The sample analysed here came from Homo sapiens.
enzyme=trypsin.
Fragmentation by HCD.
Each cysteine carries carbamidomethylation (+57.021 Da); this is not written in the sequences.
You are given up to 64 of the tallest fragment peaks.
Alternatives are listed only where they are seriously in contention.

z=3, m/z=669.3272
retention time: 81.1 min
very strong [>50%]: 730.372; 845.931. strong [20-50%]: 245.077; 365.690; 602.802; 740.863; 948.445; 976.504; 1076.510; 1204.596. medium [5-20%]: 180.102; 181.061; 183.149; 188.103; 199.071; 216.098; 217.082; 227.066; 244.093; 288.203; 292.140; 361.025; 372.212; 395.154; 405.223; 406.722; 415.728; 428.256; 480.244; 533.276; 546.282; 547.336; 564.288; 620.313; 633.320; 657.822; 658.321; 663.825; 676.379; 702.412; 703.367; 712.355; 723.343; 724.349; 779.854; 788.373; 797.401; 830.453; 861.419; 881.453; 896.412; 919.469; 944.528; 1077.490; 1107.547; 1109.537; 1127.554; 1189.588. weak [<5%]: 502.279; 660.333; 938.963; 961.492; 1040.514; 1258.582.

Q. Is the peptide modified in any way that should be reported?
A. Yes. Modification entry: deamidation on Q16.

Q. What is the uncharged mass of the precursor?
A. Neutral mass: 2004.960 Da; formula: (m/z − 1.00728) × 3.

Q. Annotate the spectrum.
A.
  288.203 y2 +IR
  546.282 y4 +EQ[Deamidated]
  633.320 y5 +S
  730.372 y6 +P
  365.690 y6²⁺
  861.419 y7 +M
  948.445 y8 +S
  1076.510 y9 +Q
  1189.588 y10 +L
  663.825 y11²⁺ +H
  712.355 y12²⁺ +P
  740.863 y13²⁺ +G
  797.401 y14²⁺ +I
  845.931 y15²⁺ +P
  564.288 y15³⁺
  881.453 y16²⁺ +A
  938.963 y17²⁺ +D
  245.077 b2 +ED
  227.066 b2-H2O
  395.154 b4-H2O
  1040.514 b10-H2O
  1127.554 b11-H2O
  1258.582 b12-H2O
  217.082 a2
  188.103 int QS-CO
  216.098 int QS
  292.140 int GPH
  405.223 int IGPH
  502.279 int PIGPH

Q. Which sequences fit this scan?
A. {"EDAPIGPHLQSMPSEQ[Deamidated]IR": "99%"}